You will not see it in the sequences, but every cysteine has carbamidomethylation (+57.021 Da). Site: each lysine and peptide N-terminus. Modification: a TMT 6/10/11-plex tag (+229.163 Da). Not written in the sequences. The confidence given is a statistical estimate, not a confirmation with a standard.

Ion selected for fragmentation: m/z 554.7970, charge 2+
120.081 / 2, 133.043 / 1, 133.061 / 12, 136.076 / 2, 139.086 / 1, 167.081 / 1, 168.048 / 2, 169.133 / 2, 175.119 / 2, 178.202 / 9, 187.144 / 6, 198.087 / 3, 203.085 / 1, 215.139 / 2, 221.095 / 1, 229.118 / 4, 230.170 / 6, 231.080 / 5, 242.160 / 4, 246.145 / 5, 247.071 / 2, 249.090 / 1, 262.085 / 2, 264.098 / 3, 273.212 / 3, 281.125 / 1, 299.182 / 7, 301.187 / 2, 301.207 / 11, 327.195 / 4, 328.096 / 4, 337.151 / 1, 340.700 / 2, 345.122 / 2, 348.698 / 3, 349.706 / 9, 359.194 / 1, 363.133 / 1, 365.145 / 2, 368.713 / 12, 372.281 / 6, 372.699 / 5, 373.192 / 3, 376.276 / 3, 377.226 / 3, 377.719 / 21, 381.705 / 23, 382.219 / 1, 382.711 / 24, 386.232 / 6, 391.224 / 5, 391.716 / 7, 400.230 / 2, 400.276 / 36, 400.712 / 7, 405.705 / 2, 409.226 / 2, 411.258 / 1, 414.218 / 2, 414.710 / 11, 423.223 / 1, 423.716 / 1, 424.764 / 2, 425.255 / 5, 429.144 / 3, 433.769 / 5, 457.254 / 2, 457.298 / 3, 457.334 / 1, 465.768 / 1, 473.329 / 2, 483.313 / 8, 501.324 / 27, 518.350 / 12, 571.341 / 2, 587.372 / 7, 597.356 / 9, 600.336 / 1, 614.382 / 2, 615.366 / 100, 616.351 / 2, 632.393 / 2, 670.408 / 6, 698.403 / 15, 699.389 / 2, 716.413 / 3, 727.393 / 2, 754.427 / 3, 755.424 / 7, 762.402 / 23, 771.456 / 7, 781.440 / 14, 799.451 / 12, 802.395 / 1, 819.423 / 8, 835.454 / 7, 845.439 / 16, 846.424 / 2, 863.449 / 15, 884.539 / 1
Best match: AVTNM(+15.99)TLN
Reliability: confident, 99%
Modified residues: oxidation on M5; Elemental formula: C43[13C]4H82N11[15N]O16S; Monoisotopic mass: 1107.5797 Da; Precursor mass error: -0.2 ppm; Source protein: NADH dehydrogenase [ubiquinone] iron-sulfur protein 2, mitochondrial (Ndufs2, Q91WD5); Protein positions: 76-83; Taxon: Mus musculus; Observed mass: 1107.579 Da; Residues the ladder does not order: none
Marked peaks:
133.061	y1
187.144	int. TL-CO
215.139	int. TL
221.095	int. M(+15.99)T-CO
229.118	y2-NH3
230.170	cleaved tag
231.080	int. M(+15.99)T-H2O
246.145	y2
249.090	int. M(+15.99)T
262.085	int. NM(+15.99)
273.212	a1
301.207	b1
345.122	int. TNM(+15.99)-H2O
363.133	int. TNM(+15.99)
372.281	a2
400.276	b2
473.329	a3
483.313	b3-H2O
501.324	b3
587.372	a4
597.356	b4-H2O
615.366	b4
698.403	b5-CH4SO
762.402	b5
799.451	b6-CH4SO
835.454	a6
845.439	b6-H2O
846.424	b6-NH3
863.449	b6

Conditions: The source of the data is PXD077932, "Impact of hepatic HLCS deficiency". Material from Mus musculus was analysed. Sample conditions: run type: fraction series; material: liver; genotype: Hlcs floxed; time: 24 h fasted; tmt mix: eGFP-injected control and iCre-injected Hlcs liver knockout; fraction: 20. The protease here was trypsin. Instrument: Orbitrap Fusion Lumos (fragmentation by HCD).